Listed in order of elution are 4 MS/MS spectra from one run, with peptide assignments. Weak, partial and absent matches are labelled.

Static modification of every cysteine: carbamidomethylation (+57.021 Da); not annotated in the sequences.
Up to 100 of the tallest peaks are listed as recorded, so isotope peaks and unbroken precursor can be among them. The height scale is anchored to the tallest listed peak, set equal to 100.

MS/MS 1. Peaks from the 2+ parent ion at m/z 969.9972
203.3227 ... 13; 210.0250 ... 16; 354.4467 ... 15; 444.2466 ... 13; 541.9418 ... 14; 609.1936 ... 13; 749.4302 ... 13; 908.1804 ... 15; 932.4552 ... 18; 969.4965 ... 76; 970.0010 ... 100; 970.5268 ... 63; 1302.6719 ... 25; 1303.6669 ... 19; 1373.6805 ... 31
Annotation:
| m/z | ion |
|---|---|
| 749.4302 | b7 |
| 932.4552 | y8 |
| 969.4965 | precursor++ |
| 970.0010 | precursor++ iso1 |
| 1302.6719 | y11 |
| 1303.6669 | y11 iso1 |
| 1373.6805 | y12 |
Top hit: LDKAHALQEQQDAMIAR as its M+1 isotope (0.80)

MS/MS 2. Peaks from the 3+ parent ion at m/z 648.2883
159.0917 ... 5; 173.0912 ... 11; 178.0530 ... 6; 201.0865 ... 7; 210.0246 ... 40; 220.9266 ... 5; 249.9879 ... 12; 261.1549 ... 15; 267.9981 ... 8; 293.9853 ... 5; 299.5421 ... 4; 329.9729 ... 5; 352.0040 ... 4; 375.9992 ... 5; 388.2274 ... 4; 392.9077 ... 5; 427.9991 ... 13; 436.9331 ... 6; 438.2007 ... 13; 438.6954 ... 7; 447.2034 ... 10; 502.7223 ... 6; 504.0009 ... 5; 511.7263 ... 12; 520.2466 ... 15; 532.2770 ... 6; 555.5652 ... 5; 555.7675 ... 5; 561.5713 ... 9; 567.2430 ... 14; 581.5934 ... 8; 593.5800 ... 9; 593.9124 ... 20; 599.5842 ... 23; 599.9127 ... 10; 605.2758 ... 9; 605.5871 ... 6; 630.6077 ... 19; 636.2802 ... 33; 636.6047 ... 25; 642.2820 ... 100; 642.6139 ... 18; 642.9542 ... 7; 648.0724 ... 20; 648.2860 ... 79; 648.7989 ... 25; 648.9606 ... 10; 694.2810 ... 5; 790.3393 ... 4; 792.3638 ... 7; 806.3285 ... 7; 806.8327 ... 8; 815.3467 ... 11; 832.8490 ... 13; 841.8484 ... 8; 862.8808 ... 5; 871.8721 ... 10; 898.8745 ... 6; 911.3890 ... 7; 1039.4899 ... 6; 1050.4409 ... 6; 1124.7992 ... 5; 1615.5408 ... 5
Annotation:
| m/z | ion |
|---|---|
| 173.0912 | a2 |
| 201.0865 | b2 |
| 261.1549 | y2 |
| 438.2007 | b8-H2O++ |
| 438.6954 | b8-NH3++ |
| 447.2034 | b8++ |
| 502.7223 | b9-H2O++ |
| 511.7263 | b9++ |
| 532.2770 | y4 |
| 567.2430 | b10-H2O++ |
| 581.5934 | y14+++ |
| 605.2758 | y15+++ |
| 642.2820 | precursor-H2O+++ |
| 642.6139 | precursor-H2O+++ iso1 |
| 642.9542 | precursor-H2O+++ iso2 |
| 648.2860 | precursor+++ |
| 694.2810 | y11++ |
| 792.3638 | y6 |
| 806.3285 | y13-H2O++ |
| 806.8327 | y13-NH3++ |
| 815.3467 | y13++ |
| 832.8490 | b14-H2O++ |
| 841.8484 | b14++ |
| 862.8808 | y14-H2O++ |
| 871.8721 | y14++ |
| 898.8745 | b15++ |
| 1050.4409 | y8 |
Top hit: EALNKALDEEMERDNK with a calcium ion in place of two protons (+37.947 Da) (unlocalised) (0.90)

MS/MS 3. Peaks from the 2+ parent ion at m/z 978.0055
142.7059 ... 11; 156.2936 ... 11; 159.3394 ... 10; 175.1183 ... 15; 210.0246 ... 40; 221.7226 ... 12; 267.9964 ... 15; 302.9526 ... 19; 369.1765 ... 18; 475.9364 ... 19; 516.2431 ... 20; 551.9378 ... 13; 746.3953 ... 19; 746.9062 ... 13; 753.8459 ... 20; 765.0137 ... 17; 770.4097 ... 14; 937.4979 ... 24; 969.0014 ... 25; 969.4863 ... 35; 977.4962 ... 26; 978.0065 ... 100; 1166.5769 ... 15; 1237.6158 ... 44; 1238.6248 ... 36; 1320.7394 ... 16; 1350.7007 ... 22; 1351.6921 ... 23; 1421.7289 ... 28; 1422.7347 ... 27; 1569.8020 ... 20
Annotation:
| m/z | ion |
|---|---|
| 175.1183 | y1 |
| 369.1765 | b4-NH3 |
| 516.2431 | b5-NH3 |
| 770.4097 | b8-H2O |
| 937.4979 | y7 |
| 969.0014 | precursor-NH3++ |
| 977.4962 | precursor++ |
| 978.0065 | precursor++ iso1 |
| 1166.5769 | y9 |
| 1237.6158 | y10 |
| 1238.6248 | y10 iso1 |
| 1350.7007 | y11 |
| 1421.7289 | y12 |
| 1422.7347 | y12 iso1 |
Top hit: QGSLFAIANDVKYDEKR as its M+1 isotope (0.90)
PTMs: none; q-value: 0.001

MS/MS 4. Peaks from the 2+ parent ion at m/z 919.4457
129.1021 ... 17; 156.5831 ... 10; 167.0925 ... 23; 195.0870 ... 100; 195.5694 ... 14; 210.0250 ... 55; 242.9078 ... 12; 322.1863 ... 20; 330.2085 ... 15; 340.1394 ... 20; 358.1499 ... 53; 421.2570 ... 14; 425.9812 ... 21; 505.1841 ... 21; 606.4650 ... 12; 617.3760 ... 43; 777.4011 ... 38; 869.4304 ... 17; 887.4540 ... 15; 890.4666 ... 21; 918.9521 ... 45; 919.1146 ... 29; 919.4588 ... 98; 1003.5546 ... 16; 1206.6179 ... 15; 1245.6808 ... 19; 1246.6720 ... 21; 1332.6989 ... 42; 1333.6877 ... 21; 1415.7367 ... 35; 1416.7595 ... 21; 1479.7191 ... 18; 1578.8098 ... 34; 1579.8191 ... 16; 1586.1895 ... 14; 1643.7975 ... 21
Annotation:
| m/z | ion |
|---|---|
| 167.0925 | a2 |
| 195.0870 | b2 |
| 322.1863 | y2 |
| 340.1394 | b3-H2O |
| 358.1499 | b3 |
| 421.2570 | y3 |
| 505.1841 | b4 |
| 617.3760 | y5 |
| 777.4011 | y6 |
| 1003.5546 | y8 |
| 1245.6808 | y11 |
| 1332.6989 | y12 |
| 1415.7367 | y13-CH4SO |
| 1479.7191 | y13 |
| 1578.8098 | y14-CH4SO |
| 1579.8191 | y14-CH4SO iso1 |
Top hit: GHYM[Oxidation]SGGQLLCPVVFR as its M+1 isotope (0.99)
PTMs: oxidation on M4; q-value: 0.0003

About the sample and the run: Species listed for the study: Leishmania tarentolae and Trypanosoma cruzi cruzi. Enzymatic digestion was performed using trypsin. Recorded on Q Exactive.